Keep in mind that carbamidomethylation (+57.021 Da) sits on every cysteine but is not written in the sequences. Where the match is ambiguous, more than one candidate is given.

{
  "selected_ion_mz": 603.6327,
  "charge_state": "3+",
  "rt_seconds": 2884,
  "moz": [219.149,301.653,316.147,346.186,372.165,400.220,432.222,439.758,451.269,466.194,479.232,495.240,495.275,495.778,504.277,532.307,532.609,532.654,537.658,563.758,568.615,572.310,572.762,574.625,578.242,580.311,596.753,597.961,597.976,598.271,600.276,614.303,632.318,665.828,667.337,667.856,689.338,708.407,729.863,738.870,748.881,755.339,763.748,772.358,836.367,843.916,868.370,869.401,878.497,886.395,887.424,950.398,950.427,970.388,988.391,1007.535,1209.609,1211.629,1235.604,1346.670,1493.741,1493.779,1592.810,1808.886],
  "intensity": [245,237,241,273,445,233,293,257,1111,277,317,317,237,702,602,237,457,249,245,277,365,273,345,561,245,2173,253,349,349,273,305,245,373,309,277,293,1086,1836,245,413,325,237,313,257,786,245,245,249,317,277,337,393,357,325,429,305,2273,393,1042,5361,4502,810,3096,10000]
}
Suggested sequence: SEVFHSDEGLKEYIR
Conf.: high
Alternatives: nothing close
Modified residues: none | Calculated mass: 1807.8741 Da | Mass error: +1.2 ppm | Intensity explained: 68% | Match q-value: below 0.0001 | From protein: DNA gyrase subunit B (gyrB, A0A1M7C1Y7) | Position in protein: 223-237 | Taxon: Flavobacterium johnsoniae | Residues the ladder does not order: S1-E2, S6-D7, Y13-R15
Marked peaks:
316.147: b3+
346.186: y5-NH3++
439.758: y7++
451.269: y3+
466.194: b8++
495.275: y8-H2O++
504.277: y8++
580.311: y4+
597.961: prec-NH3+++
600.276: b5+
708.407: y5+
738.870: y12-NH3++
878.497: y7+
970.388: b9-H2O+
988.391: b9+
1007.535: y8+
1209.609: y10+
1346.670: y11+
1493.741: y12+
1592.810: y13+
1808.886: prec+
Another precursor seems to contribute: WANM(ox)AWEQR, charge 2, m/z 604.27; its peaks: b3+ 372.165, y3+ 432.222, y5+ 689.338, y6+ 836.367

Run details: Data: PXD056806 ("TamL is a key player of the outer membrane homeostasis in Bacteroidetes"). organism=Flavobacterium johnsoniae. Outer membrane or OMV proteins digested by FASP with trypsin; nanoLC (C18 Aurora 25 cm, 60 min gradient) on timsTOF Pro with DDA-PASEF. Sample conditions: medium: CYE medium. The proteins had been digested by trypsin. The measurements were made on timsTOF Pro.